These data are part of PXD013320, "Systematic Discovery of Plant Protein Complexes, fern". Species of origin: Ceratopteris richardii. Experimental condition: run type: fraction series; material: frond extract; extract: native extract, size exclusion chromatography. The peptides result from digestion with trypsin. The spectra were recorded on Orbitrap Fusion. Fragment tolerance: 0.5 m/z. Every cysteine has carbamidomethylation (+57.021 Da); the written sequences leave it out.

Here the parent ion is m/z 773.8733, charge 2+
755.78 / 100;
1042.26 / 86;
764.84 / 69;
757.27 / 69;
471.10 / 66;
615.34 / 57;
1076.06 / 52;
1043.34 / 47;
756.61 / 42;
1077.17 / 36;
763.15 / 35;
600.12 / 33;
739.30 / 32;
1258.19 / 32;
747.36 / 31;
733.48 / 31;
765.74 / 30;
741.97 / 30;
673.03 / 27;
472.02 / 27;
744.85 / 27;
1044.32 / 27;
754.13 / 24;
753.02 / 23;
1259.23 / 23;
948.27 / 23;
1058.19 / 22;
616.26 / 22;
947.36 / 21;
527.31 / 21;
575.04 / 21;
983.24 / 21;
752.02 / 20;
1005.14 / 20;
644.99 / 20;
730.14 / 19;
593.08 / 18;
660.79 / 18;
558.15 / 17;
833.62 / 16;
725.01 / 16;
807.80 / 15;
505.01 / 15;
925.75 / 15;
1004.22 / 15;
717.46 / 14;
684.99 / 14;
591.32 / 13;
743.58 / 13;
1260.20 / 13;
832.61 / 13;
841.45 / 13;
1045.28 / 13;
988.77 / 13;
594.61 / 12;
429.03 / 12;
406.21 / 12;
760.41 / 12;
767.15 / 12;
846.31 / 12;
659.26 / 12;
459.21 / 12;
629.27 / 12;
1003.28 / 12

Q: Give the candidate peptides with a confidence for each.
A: SDDPQYQIEPINK - 99%

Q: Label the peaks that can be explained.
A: y4+ at 471.10, y4+ M+1 at 472.02, y5+ at 600.12, y10++ at 615.34, y12++ at 730.14, p-H2O++ at 764.84, y7+ at 841.45, b8+ at 947.36, y8+ at 1004.22, b9-H2O+ at 1058.19, b9+ at 1076.06, b9+ M+1 at 1077.17

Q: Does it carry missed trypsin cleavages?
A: Missed sites: 0.